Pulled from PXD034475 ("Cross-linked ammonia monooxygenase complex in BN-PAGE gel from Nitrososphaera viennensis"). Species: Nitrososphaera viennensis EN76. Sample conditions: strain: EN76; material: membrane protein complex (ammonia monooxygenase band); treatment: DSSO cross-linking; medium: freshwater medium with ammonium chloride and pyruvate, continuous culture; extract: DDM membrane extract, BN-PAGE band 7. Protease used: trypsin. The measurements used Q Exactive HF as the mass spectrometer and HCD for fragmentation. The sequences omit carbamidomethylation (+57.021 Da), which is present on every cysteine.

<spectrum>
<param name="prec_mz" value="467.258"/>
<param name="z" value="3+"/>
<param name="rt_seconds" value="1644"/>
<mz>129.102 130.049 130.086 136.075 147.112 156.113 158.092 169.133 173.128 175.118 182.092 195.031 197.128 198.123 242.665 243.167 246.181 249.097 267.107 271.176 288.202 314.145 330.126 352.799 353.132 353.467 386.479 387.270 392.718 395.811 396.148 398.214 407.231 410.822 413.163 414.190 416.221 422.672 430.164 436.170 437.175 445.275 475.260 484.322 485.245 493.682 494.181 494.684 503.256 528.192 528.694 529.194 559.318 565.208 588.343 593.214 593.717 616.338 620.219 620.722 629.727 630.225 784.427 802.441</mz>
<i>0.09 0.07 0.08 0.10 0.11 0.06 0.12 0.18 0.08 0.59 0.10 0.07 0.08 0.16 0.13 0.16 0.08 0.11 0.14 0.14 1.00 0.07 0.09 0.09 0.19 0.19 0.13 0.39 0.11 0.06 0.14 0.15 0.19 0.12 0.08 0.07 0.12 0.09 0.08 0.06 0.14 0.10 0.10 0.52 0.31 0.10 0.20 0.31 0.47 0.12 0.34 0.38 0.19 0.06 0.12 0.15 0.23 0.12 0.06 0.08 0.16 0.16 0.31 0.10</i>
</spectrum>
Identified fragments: no ion series assigned
Peptide call: unknown
Neutral mass: 1398.752 Da